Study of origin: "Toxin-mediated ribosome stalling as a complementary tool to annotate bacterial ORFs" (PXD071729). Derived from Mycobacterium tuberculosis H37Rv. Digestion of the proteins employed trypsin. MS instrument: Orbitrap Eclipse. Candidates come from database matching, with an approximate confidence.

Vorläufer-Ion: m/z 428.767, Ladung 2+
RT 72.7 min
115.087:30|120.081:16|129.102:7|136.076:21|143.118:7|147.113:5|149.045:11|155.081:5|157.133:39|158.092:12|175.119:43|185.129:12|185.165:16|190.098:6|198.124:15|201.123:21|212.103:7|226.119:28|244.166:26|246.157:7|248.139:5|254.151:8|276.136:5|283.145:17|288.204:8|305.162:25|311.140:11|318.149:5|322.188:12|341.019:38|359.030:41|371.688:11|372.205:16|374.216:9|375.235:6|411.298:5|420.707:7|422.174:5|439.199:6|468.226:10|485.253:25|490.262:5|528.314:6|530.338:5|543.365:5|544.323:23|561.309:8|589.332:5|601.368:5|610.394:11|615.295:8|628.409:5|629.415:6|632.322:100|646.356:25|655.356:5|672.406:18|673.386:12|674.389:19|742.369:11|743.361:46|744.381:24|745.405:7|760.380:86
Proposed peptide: ALAALELR
Confidence in the match: tentative
Alternatives: IAAAIIER, tentative
More than one peptide fits the precursor and some of the fragments.
Peaks accounted for (top candidate):
157.13 a2
158.09 y1-NH3
175.12 y1
185.13 b2
288.20 y2
601.37 y5
672.41 y6